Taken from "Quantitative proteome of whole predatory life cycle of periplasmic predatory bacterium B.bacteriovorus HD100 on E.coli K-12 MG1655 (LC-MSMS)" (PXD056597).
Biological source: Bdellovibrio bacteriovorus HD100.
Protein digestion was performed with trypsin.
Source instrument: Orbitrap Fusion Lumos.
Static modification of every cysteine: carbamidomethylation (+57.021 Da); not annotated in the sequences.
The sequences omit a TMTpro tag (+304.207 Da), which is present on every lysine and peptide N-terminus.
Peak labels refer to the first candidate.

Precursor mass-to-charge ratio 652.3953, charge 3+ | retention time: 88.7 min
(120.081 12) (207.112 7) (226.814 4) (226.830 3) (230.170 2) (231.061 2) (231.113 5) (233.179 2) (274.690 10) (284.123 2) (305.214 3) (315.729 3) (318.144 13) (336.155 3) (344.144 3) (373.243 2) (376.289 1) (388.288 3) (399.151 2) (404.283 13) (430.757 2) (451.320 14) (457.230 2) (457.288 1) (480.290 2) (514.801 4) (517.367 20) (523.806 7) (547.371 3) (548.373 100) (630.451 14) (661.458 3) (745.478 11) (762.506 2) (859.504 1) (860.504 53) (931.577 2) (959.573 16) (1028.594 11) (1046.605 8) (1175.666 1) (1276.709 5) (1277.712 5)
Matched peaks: y1 +K (451.320), y2 +P (548.373), y2^2 (274.690), y3 +I (661.458), y4 +T (762.506), b1 +V (404.283), b2 +L (517.367), b3 +L (630.451), b4 +D (745.478), b5 +D (860.504), b6 +V (959.573), b7 +S (1046.605), y4-NH3^2 (373.243), b7-H2O (1028.594), b8-H2O (1175.666), b9-H2O (1276.709), a1 (376.289), a6 (931.577), int DD (231.061), int SFT-H2O (318.144), int SFT (336.155), int LDD (344.144), int LLDD (457.230), F immonium (120.081), cleaved tag (305.214), b9-H2O 13C (1277.712)
Rank 1: VLLDDVSFTIPK
How sure: 99%
Formula: C79[13C]14H153N15[15N]4O25; Explained intensity: 86%; Bonds covered: 11 of 11; Source protein: Energy-dependent translational throttle protein EttA (ettA, Q6MNC7); Taxon: Bdellovibrio bacteriovorus; Order taken from the database: none